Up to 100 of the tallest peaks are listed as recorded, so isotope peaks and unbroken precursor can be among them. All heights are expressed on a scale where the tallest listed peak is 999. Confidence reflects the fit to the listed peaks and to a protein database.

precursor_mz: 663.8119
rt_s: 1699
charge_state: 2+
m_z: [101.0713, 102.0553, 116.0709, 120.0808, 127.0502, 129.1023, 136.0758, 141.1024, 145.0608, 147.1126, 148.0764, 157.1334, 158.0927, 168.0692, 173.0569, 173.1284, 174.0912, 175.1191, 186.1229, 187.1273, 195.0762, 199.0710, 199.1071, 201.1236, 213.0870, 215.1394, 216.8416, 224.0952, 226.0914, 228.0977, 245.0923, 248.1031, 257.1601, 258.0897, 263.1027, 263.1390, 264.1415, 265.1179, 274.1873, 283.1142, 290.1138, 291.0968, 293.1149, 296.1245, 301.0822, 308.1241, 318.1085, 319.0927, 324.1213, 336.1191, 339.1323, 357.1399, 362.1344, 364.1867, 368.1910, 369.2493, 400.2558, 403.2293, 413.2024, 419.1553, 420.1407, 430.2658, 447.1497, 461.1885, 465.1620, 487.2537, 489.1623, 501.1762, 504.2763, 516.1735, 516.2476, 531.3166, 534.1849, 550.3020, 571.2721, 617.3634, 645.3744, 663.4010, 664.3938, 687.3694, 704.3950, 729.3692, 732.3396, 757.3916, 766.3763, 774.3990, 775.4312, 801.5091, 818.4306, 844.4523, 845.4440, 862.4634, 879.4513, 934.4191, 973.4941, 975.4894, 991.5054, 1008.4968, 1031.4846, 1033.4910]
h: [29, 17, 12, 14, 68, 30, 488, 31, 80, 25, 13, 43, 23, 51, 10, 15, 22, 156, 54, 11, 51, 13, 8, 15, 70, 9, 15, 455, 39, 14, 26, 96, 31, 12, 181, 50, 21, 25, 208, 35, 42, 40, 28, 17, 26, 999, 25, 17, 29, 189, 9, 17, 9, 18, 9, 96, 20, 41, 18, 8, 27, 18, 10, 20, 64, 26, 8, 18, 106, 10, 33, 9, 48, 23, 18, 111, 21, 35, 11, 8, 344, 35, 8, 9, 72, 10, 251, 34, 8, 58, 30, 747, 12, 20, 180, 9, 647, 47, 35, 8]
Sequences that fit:
- [Carbamidomethyl]-DYESASLTEVR (confidence 0.55)
- D[Carbamidomethyl]YESASLTEVR (confidence 0.10)
- something unlisted (confidence 0.35)
Fragment matches for the first candidate: 308.1241 a(2), 862.4634 y(8), 991.5054 y(9), 136.0758 immonium Y, 704.3950 y(6), 775.4312 y(7), 274.1873 y(2), 336.1191 b(2), 973.4941 y(9)-18, 175.1191 y(1), 617.3634 y(5), 504.2763 y(4), 145.0608 a(1), 465.1620 b(3), 844.4523 y(8)-18, 534.1849 b(4)-18, 403.2293 y(3), 257.1601 y(2)-17, 845.4440 y(8)-17, 293.1149 int YE, 487.2537 y(4)-17, 265.1179 int YE-28, 318.1085 b(2)-18, 158.0927 y(1)-17, 102.0553 immonium E, 173.1284 int SL-28, 201.1236 int SL, 173.0569 b(1), 447.1497 b(3)-18, 215.1394 int LT, 687.3694 y(6)-17

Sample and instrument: The sample derives from Mus musculus. Peptides were generated by digestion with trypsin. Acquired on Q Exactive HF.